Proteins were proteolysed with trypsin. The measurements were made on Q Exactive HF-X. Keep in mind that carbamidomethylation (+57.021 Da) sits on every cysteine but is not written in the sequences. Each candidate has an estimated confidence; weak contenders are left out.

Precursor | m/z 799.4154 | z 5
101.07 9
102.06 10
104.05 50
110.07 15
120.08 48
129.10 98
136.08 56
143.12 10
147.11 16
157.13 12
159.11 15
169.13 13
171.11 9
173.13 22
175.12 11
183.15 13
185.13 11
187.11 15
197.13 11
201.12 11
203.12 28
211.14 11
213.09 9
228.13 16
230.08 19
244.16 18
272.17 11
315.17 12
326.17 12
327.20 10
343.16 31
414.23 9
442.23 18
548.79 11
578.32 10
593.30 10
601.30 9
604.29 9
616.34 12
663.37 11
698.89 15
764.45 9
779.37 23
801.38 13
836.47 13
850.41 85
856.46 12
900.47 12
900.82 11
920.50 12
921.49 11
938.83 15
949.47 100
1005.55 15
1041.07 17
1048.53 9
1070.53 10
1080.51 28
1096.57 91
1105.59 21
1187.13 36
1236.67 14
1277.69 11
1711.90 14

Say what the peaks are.
102.06 -> immonium E; 104.05 -> immonium M; 110.07 -> immonium H; 120.08 -> immonium F; 129.10 -> y1-H2O; 136.08 -> immonium Y; 143.12 -> int. AV-CO; 147.11 -> y1; 157.13 -> a2; 169.13 -> int. PV-CO; 171.11 -> int. AV; 185.13 -> b2; 197.13 -> int. PV; 228.13 -> int. NL; 230.08 -> int. DGG; 327.20 -> b4; 343.16 -> int. DGGL; 548.79 -> y10++; 593.30 -> b6; 601.30 -> y5; 616.34 -> int. PYNLK; 779.37 -> b8; 801.38 -> y7; 850.41 -> b9; 856.46 -> y15++; 920.50 -> y16++; 938.83 -> y26+++; 949.47 -> b10; 1005.55 -> y18++; 1041.07 -> y19++; 1080.51 -> b11; 1096.57 -> y10; 1105.59 -> y20++; 1187.13 -> y21++; 1236.67 -> y22++; 1711.90 -> y15

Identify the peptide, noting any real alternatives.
{"AIAAHEADAVMVDGGLVYEAGLKPYNLKPVVAEFYGSK": "high, 99%"}

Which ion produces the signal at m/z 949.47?
The peak at m/z 949.47 is assigned to b10, which represents the first 10 residues (AIAAHEADAV), charge 1+.

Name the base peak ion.
The peak at m/z 949.47 is assigned to b10, which represents the first 10 residues (AIAAHEADAV), charge 1+.

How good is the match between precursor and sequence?
Using the theoretical m/z of 799.4152, one obtains an error of +0.3 ppm.